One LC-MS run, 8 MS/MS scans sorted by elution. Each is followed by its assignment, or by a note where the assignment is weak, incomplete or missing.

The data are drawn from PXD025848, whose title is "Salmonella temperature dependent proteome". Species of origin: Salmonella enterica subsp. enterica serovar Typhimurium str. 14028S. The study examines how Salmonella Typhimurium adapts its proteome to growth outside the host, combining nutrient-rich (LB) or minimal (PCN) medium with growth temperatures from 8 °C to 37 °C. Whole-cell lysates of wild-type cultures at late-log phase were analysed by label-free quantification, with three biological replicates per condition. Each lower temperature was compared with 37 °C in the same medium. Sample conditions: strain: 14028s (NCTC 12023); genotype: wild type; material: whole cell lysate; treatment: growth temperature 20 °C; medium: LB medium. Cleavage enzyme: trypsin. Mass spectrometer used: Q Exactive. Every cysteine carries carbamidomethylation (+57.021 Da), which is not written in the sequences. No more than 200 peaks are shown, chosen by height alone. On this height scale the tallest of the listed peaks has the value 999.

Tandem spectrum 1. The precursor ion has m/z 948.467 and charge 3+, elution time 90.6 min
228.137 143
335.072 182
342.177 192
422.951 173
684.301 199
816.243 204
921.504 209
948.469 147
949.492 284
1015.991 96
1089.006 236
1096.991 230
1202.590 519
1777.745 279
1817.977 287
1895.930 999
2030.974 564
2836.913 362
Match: INNVLVCPNSNCISHAEPVSSSFAVK (confidence 0.60) or none of these (confidence 0.40)
Observed mass: 2842.379 Da
Ion assignments:
b2 228.137
b3 342.177
y9 921.504
prec^3 948.469
y19^2 1015.991
y19 2030.974

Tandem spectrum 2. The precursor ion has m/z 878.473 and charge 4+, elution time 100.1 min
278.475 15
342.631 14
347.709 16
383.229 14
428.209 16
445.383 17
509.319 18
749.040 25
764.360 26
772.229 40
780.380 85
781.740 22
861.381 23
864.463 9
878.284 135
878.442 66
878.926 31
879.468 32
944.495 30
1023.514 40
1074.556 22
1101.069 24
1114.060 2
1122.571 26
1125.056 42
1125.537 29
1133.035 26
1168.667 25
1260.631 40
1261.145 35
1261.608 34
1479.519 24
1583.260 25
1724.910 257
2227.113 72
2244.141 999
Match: AGITLALTELNAVPTSAYPTPASRPGNSRLNTEK (confidence 0.60) or none of these (confidence 0.40)
Observed mass: 3509.863 Da
Ion assignments:
y22^3 781.740
y17^2 944.495
y19^2 1023.514
y21-NH3^2 1114.060
y21^2 1122.571
b12 1168.667
y16 1724.910
y21-NH3 2227.113
y21 2244.141

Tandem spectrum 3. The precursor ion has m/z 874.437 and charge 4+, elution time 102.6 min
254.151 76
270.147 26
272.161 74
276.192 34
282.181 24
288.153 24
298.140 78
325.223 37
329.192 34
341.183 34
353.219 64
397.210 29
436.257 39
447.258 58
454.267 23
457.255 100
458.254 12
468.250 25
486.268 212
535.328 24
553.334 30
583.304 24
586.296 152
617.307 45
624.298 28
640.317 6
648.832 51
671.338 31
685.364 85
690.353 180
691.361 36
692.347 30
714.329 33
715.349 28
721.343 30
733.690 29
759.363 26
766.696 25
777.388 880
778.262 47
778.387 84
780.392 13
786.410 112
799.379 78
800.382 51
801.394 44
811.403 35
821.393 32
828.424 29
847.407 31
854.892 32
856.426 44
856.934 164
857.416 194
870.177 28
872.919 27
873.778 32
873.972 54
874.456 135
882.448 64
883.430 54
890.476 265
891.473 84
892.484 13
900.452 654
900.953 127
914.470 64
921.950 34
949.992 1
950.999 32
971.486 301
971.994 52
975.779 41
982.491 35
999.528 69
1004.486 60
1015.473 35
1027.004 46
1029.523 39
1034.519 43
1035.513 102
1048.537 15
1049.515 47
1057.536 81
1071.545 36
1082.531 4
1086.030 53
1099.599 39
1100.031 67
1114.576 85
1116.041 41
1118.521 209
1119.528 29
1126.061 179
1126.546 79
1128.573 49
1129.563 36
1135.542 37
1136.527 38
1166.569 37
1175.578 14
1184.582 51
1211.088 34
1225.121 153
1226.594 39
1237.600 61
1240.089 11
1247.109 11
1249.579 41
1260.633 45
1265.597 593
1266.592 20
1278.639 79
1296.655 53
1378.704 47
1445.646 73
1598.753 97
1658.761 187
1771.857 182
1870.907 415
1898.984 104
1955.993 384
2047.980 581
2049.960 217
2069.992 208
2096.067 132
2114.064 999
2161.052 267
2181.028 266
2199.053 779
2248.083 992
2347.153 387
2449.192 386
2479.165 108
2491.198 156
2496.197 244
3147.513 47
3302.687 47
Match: QDRICLFTLSDDGHLVAQEPAEVNTVEGAGPR (confidence 0.90)
Bond coverage: 15 of 31
Observed mass: 3493.719 Da
Ion assignments:
internal EPA 298.140
y3 329.192
internal PAEV 397.210
y5 457.255
y6 586.296
b16^3 624.298
y13-NH3^2 640.317
y13^2 648.832
y7 685.364
b19^3 733.690
y15^2 777.388
y8 786.410
prec-NH3^4 870.177
y9-H2O 882.448
y9-NH3 883.430
y9 900.452
b17^2 971.486
b17^2 isotope 971.994
y10-NH3 982.491
y10 999.528
b18-NH3^2 1027.004
b8 1034.519
b18^2 1035.513
b19^2 1100.031
y11 1128.573
b21-NH3^2 1175.578
b22-NH3^2 1240.089
y13-H2O 1278.639
y13 1296.655
b14 1658.761
b15 1771.857
b16 1870.907
y19-H2O 1955.993
b18 2069.992
b19-H2O 2181.028
b19 2199.053
b22-NH3 2479.165
b22 2496.197
Probably mixed in: NRELSAEGFNFIGTGVSGGEEGALKGPSIMPGGQK [z=4] - y5 486.268, y6 617.307, b8 857.416, b9 1004.486, y11 1099.599, b10 1118.521, b11 1265.597, y23 2114.064

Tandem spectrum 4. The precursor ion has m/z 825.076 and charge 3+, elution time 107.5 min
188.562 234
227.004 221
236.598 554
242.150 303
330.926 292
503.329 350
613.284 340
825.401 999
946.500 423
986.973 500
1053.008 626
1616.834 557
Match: LQQMVEQLDNAAWDAAADTVRK (confidence 0.60) or none of these (confidence 0.40)
Observed mass: 2472.206 Da
Ion assignments:
b2 242.150
y4 503.329
y9 946.500
y18^2 986.973
y15 1616.834

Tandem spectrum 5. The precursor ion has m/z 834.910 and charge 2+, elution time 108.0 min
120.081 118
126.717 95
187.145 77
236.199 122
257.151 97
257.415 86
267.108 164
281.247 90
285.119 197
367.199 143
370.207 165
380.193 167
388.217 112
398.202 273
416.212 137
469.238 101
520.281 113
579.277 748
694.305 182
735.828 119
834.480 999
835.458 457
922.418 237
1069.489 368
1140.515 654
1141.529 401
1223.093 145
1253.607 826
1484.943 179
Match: GGSTIIAFVEDPDGYK (confidence 0.90)
Bond coverage: 7 of 15
Observed mass: 1667.805 Da
Ion assignments:
imm(F) 120.081
b4-H2O 285.119
y3 367.199
a5 388.217
b5-H2O 398.202
b5 416.212
y5 579.277
y6 694.305
y8 922.418
y9 1069.489
y10 1140.515
y11 1253.607

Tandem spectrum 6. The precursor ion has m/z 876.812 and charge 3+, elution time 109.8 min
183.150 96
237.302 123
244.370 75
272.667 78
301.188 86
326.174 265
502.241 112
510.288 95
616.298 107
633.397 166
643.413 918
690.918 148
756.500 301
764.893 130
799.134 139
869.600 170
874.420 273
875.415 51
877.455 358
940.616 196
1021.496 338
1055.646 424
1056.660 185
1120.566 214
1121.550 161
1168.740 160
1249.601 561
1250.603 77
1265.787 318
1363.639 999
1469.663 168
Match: RINTQCTFVENPLDALIPSLKAK (confidence 0.90)
Bond coverage: 10 of 22
Observed mass: 2627.414 Da
Ion assignments:
internal PLD 326.174
b8-H2O^2 502.241
b10-H2O^2 616.298
y12^2 633.397
y6 643.413
y7 756.500
b7 874.420
y9 940.616
b8 1021.496
y10 1055.646
b9 1120.566
y11 1168.740
b10 1249.601
b10 isotope 1250.603
y12 1265.787
b11 1363.639

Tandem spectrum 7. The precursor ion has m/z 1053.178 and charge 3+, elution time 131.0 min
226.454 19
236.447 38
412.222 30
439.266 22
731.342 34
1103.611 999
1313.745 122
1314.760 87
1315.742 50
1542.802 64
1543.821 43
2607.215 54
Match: QTTDYGFGQSTCVGIGGDPIPGSNFIDILK (confidence 0.60) or none of these (confidence 0.40)
Observed mass: 3156.512 Da
Ion assignments:
y10 1103.611
y12 1313.745
y15 1542.802

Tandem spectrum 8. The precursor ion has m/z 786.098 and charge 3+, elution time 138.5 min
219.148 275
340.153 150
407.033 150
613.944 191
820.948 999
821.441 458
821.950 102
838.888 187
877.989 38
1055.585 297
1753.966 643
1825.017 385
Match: FVNELLPVIDSLDRALEVADK (confidence 0.60) or none of these (confidence 0.40)
Observed mass: 2355.272 Da
Ion assignments:
a2 219.148
y15^2 820.948
y19^2 1055.585
y16 1753.966